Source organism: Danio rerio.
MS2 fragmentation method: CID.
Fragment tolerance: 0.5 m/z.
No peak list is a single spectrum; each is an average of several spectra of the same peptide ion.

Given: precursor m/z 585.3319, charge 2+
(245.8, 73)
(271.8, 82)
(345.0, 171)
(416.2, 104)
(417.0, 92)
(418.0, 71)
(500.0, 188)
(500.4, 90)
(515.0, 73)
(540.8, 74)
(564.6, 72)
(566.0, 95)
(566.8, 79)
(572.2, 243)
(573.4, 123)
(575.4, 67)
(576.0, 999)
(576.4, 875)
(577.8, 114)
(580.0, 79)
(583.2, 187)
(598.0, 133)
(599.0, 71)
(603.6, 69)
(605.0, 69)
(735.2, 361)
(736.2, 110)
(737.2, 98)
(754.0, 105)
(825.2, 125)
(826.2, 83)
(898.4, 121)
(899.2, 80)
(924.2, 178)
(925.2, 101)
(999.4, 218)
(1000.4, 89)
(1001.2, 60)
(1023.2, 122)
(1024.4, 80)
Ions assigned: 245.8 y2 +VK; 345.0 y3 +V; 416.2 y4 +A; 515.0 y5 +V; 572.2 y6 +G; 735.2 y7 +Y; 898.4 y8 +Y; 999.4 y9 +T; 500.0 y9++; 271.8 b3 +GIT; 598.0 b5 +YY; 754.0 b7 +GV; 825.2 b8 +A; 924.2 b9 +V; 1023.2 b10 +V; 580.0 b5-H2O; 576.0 precursor-H2O++; 826.2 b8 iso1; 925.2 b9 iso1; 1000.4 y9 iso1
Interpretation: GITYYGVAVVK - confident, 99%
Mods: none
Formula: C56H88N12O15
Theoretical neutral mass: 1168.6492 Da
Matched intensity: 59%
Bonds covered: 9 of 10
Residues whose order the peaks leave open: G1-I2